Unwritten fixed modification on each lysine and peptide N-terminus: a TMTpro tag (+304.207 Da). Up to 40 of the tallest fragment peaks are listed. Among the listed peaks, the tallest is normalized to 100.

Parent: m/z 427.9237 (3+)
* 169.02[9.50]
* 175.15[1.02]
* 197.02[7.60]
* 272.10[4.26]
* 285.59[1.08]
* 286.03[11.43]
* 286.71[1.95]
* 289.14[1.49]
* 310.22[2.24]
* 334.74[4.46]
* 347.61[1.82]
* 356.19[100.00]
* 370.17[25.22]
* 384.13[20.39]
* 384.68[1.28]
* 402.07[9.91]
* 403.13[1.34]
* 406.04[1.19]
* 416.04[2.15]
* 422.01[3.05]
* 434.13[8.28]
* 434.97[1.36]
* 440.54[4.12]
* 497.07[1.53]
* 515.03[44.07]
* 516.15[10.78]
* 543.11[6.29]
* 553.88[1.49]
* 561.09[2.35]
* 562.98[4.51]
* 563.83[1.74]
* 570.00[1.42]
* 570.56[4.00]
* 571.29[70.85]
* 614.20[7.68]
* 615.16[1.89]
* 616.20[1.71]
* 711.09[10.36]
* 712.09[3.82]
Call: EHPVLLNR
Est. probability: 99%
Runners-up: n/a
Modified residues: only the fixed ones
Elemental formula: C51[13C]7H97N15[15N]2O15
Calculated monoisotopic mass: 1280.7526 Da
Precursor mass error: -2.6 ppm
Cleavages seen: 5 of 7
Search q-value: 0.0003
Neutral mass: 1280.749 Da
Marked peaks:
* 169.02[9.50] "unassigned"
* 175.15[1.02] "unassigned"
* 197.02[7.60] "unassigned"
* 272.10[4.26] "y_2-NH3"
* 285.59[1.08] "unassigned"
* 286.03[11.43] "b_2++"
* 286.71[1.95] "unassigned"
* 289.14[1.49] "unassigned"
* 310.22[2.24] "unassigned"
* 334.74[4.46] "b_3++"
* 347.61[1.82] "unassigned"
* 356.19[100.00] "y_6++"
* 370.17[25.22] "unassigned"
* 384.13[20.39] "b_4++ or y_3-H2O"
* 384.68[1.28] "unassigned"
* 402.07[9.91] "y_3"
* 403.13[1.34] "y_3 13C"
* 406.04[1.19] "unassigned"
* 416.04[2.15] "unassigned"
* 422.01[3.05] "p-H2O+++"
* 434.13[8.28] "b_1"
* 434.97[1.36] "b_1 13C"
* 440.54[4.12] "b_5++"
* 497.07[1.53] "unassigned"
* 515.03[44.07] "y_4"
* 516.15[10.78] "y_4 13C"
* 543.11[6.29] "a_2"
* 553.88[1.49] "unassigned"
* 561.09[2.35] "unassigned"
* 562.98[4.51] "unassigned"
* 563.83[1.74] "unassigned"
* 570.00[1.42] "unassigned"
* 570.56[4.00] "unassigned"
* 571.29[70.85] "b_2"
* 614.20[7.68] "y_5"
* 615.16[1.89] "y_5 13C"
* 616.20[1.71] "unassigned"
* 711.09[10.36] "y_6"
* 712.09[3.82] "y_6 13C"

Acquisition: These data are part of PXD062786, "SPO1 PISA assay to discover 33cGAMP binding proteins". Origin (species): Bacillus phage SPO1. Digestion: trypsin. Which instrument and fragmentation? Orbitrap Eclipse and CID. Expect fragment mass errors of up to 0.5 m/z.